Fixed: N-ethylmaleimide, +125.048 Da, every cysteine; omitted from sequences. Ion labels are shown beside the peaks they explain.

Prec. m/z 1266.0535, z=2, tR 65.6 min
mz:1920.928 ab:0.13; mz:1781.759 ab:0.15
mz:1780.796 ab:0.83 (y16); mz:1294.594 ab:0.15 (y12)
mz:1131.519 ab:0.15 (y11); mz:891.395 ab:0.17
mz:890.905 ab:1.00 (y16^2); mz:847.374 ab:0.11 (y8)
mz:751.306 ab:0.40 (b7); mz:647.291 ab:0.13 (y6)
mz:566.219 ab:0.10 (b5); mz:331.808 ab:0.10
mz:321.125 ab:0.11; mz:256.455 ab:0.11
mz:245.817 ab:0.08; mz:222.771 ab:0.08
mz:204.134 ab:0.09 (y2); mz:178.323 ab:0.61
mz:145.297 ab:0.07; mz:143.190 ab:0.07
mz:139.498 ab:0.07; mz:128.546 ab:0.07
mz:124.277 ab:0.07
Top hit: ATMFDNAPPEYYGNLAEQGEEGK (prob. 0.90)
Mods: none
Elemental formula: C110H159N27O40S
Calculated mass: 2530.0958 Da
Matched intensity: 61%
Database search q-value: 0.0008
Observed mass: 2530.092 Da

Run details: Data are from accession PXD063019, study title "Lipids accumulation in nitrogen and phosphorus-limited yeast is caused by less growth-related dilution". Species listed for the study: Yarrowia lipolytica and Rhodotorula toruloides. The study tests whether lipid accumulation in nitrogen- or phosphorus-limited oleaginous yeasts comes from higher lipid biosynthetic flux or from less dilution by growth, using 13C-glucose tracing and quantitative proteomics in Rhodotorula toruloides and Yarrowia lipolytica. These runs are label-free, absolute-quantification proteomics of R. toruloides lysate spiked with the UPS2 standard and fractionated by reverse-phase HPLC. Sample conditions: strain: IFO0880; material: cells; method: label-free data-dependent acquisition, Orbitrap Fusion Lumos. Proteins were proteolysed with trypsin. Note that fragmentation was by HCD.